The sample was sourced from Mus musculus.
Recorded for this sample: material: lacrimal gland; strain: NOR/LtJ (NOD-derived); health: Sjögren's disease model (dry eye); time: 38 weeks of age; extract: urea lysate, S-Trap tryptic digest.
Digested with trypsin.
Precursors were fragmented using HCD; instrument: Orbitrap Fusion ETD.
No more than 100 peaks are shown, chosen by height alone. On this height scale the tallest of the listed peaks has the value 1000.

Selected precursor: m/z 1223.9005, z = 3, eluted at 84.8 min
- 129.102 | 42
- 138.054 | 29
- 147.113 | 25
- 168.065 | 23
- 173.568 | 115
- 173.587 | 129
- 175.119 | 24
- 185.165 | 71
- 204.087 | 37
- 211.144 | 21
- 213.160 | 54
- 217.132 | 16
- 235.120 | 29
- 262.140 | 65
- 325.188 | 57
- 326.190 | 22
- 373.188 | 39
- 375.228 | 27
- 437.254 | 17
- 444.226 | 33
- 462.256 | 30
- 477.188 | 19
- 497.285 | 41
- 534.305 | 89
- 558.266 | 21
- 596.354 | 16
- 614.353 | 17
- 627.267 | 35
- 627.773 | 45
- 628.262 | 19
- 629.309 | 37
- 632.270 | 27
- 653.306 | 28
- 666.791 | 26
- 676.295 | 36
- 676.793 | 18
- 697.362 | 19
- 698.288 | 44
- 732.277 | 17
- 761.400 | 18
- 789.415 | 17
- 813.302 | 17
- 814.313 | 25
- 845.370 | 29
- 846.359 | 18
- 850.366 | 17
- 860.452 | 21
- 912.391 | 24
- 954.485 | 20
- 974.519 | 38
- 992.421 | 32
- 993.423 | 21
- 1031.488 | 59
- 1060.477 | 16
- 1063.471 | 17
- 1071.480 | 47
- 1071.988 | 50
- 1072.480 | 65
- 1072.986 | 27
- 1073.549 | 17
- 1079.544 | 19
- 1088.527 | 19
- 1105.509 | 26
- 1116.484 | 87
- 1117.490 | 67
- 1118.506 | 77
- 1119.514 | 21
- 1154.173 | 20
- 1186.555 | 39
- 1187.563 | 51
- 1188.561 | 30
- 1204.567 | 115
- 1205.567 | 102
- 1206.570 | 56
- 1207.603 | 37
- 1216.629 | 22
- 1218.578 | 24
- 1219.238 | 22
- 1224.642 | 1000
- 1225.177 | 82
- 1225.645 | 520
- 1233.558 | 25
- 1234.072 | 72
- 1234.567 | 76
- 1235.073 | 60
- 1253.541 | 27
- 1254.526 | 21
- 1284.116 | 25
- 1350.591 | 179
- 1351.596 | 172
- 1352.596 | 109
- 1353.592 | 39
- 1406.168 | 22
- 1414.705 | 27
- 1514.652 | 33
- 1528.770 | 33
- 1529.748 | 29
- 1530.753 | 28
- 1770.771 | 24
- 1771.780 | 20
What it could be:
1) LVC[Methylthio]DNTGIDKVPLNPFQANAYPHGFVDC[Methylthio]SSIDK: 99%
Mods: methylthio (MMTS) blocking on C3 and methylthio (MMTS) blocking on C28
Mass error: +0.7 ppm
Bond coverage: 16 of 32
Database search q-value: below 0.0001
Protein: Lactoperoxidase (Lpo, Q5SW46)
Organism: Mus musculus
Precursor neutral mass: 3668.680 Da
Residues whose order the peaks leave open: L1-V2, C3-D4, N5-K10, P12-L13, P15-Y21, G24-F25, C28-S29
Peaks accounted for:
ion	m/z
y1-H2O	129.10
y1	147.11
a2	185.17
b2	213.16
y2	262.14
int PLN	325.19
int PLN M+1	326.19
int PFQ	373.19
y3	375.23
int PFQA	444.23
y4	462.26
b4	477.19
int PFQAN	558.27
y11++	627.27
y11++ M+1	627.77
int PFQANA	629.31
int PHGFVD	653.31
y12-H2O++	666.79
y6	698.29
b7-NH3	732.28
y7	813.30
b8-NH3	845.37
y8	912.39
y19++	1071.48
y19++ M+1	1071.99
b10	1105.51
y10	1116.48
y10 M+1	1117.49
b11-H2O	1186.56
b11-NH3	1187.56
b11-NH3 M+1	1188.56
b11	1204.57
b11 M+1	1205.57
b11 M+2	1206.57
y22++	1233.56
y11	1253.54
y12	1350.59
y12 M+1	1351.60
y12 M+2	1352.60
y12 M+3	1353.59
b13	1414.71
b14	1528.77